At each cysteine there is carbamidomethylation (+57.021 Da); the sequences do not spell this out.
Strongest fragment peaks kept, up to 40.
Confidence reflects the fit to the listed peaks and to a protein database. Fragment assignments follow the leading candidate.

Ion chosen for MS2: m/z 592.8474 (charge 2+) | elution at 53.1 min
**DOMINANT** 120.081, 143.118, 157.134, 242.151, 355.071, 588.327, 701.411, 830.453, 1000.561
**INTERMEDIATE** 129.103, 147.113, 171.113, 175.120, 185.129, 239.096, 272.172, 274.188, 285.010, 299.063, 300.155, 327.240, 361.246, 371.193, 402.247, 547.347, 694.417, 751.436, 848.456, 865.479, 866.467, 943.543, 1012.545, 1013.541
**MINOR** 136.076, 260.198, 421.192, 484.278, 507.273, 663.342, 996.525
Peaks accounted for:
m/z 143.118: int. IG-CO
m/z 157.134: a2
m/z 171.113: int. IG
m/z 175.120: y1
m/z 185.129: b2
m/z 242.151: b3
m/z 274.188: y2
m/z 300.155: int. GLE
m/z 402.247: y3
m/z 484.278: b5
m/z 588.327: y4
m/z 701.411: y5
m/z 830.453: y6
m/z 943.543: y7
m/z 1000.561: y8
Candidate: AIGLELWQVR (99%)
PTMs: none
Molecular formula: C55H89N15O14
Monoisotopic mass: 1183.6713 Da
Precursor mass error: +7.5 ppm
Share of listed intensity explained: 57%
Bond coverage: 8 of 9

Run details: Taxon: Homo sapiens. Fragmentation used: HCD.